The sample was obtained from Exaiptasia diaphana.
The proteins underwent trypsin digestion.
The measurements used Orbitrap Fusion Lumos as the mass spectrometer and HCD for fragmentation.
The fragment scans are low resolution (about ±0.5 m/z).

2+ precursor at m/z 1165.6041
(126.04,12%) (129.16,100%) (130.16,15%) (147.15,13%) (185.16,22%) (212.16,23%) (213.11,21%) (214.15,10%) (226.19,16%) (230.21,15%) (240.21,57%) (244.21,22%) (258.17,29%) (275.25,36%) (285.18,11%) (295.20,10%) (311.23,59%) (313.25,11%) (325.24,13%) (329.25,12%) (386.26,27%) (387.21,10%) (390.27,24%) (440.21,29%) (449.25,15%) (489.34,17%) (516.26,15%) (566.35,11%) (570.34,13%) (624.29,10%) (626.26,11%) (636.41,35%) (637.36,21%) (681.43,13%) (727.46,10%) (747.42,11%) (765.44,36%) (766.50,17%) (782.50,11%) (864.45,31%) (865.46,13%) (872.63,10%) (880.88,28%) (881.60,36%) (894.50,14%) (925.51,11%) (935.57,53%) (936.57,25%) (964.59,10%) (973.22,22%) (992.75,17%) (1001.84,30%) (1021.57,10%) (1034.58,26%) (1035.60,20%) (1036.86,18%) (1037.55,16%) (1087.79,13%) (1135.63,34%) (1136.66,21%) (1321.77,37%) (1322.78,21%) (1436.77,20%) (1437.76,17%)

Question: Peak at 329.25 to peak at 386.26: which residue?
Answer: Peak-to-peak difference 57.01; matches glycine (G), residue mass 57.02.

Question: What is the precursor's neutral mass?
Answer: Taking the proton mass 1.00728 off the m/z and then multiplying by 2 gives 2329.194 Da.

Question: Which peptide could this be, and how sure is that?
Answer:
* [Carbamidomethyl]-VTAGPSPNLDWTVAVEFVDKK, 0.85
* something unlisted, 0.15

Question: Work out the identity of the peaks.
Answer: 129.16 = a1, 147.15 = y1, 230.21 = a2, 240.21 = b2-H2O, 258.17 = b2, 275.25 = y2, 311.23 = b3-H2O, 329.25 = b3, 386.26 = b4, 387.21 = b4 iso1, 390.27 = y3, 489.34 = y4, 570.34 = b6, 636.41 = y5, 747.42 = y6-H2O, 765.44 = y6, 766.50 = y6 iso1, 864.45 = y7, 865.46 = y7 iso1, 894.50 = b9, 935.57 = y8, 936.57 = y8 iso1, 973.22 = y17²⁺, 1001.84 = y18²⁺, 1034.58 = y9, 1035.60 = y9 iso1, 1087.79 = y20²⁺, 1135.63 = y10, 1136.66 = y10 iso1, 1321.77 = y11, 1322.78 = y11 iso1, 1436.77 = y12, 1437.76 = y12 iso1

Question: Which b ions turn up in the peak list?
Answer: b2, b3, b4, b6 and b9.

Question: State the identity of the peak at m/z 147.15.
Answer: That's y1 at m/z 147.15, in other words the last residue (K), charge 1+.

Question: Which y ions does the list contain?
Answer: y1, y2, y3, y4, y5, y6, y7, y8, y9, y10, y11, y12, y17, y18 and y20.